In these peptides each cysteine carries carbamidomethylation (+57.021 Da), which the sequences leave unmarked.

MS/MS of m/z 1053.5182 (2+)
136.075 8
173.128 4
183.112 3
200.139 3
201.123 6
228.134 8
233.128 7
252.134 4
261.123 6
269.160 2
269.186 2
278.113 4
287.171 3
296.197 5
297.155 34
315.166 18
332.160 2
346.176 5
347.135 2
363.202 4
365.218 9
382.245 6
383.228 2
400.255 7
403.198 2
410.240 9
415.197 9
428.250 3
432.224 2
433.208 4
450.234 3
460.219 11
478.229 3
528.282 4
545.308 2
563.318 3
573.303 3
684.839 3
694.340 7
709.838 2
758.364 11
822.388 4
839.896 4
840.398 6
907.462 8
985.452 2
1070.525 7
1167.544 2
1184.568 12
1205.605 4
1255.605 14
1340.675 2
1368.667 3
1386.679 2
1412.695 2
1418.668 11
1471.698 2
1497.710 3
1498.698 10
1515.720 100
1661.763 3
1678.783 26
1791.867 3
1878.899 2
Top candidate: GGISIYPYANYGRPGTKYE [confident, 99%]
Modifications: none
Chemical formula: C97H140N24O29
Calculated monoisotopic mass: 2105.0218 Da
Bonds covered: 10 of 18
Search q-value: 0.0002
Species: Prevotella intermedia
Peak identities:
mz,ion
136.075,Y immonium
173.128,internal IS-CO
183.112,internal IS-H2O
200.139,a3
201.123,internal IS
228.134,b3
233.128,internal YP-CO
261.123,internal YP
278.113,internal NY
287.171,a4
297.155,b4-H2O
315.166,b4
332.160,internal PYA
400.255,a5
410.240,b5-H2O
428.250,b5
450.234,internal GTKY
573.303,b6-H2O
694.340,y6
709.838,y12++
758.364,y13++
839.896,y14++
840.398,y14++ 13C
907.462,y8
1070.525,y9
1167.544,y10-NH3
1184.568,y10
1255.605,y11
1412.695,b13
1418.668,y12
1497.710,y13-H2O
1498.698,y13-NH3
1515.720,y13
1661.763,y14-NH3
1678.783,y14
1791.867,y15
1878.899,y16

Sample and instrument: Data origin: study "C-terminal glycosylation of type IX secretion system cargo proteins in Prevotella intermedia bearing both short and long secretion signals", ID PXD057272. The sample material stems from Prevotella intermedia ATCC 25611 = DSM 20706. The sample: strain: ATCC 25611; medium: brain-heart infusion and tryptic soy broth with hemin, vitamin K and cysteine; time: 24 h growth. Protease for the digest: trypsin. Which instrument? Orbitrap Fusion Lumos.